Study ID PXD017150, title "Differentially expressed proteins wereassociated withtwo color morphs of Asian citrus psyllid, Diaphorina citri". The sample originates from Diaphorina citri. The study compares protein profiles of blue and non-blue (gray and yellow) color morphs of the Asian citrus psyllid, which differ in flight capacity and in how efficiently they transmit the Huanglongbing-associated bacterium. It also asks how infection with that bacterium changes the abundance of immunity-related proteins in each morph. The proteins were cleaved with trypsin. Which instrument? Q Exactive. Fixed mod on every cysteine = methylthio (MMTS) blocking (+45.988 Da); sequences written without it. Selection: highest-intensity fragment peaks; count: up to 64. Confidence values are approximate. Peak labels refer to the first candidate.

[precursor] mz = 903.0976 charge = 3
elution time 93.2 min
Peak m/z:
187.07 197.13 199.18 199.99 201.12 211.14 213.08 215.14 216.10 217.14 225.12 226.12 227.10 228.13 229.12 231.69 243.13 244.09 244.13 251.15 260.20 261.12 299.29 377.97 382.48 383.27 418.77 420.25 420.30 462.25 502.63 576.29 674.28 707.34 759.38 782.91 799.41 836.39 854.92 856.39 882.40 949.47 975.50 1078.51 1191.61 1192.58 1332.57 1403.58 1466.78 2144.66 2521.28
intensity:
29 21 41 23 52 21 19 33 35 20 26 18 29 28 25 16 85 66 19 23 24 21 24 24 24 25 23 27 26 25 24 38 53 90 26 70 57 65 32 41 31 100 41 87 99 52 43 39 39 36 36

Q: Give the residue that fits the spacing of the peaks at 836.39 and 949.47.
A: The residue matching the gap of 113.08 is leucine or isoleucine (L/I), residue mass 113.08.

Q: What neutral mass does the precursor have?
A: With 1.00728 as the proton mass, (m/z − 1.00728) × 3 = 2706.271 Da.

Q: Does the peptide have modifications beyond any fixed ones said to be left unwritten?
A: No reportable modification.

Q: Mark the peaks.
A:
- 260.20: y2
- 462.25: y4
- 576.29: y5
- 707.34: y6
- 836.39: y7
- 949.47: y8
- 1078.51: y9
- 244.09: b3
- 674.28: b7
- 1332.57: b13
- 216.10: a3

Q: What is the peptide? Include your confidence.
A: GGEPDAFENSISQALLELEMNSDLK
Reliability: confident
Other contenders: none close

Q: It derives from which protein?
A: 40S ribosomal protein S7 (LOC103524175, Q0PXV1), residues 12 to 36.

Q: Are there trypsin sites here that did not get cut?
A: No missed sites.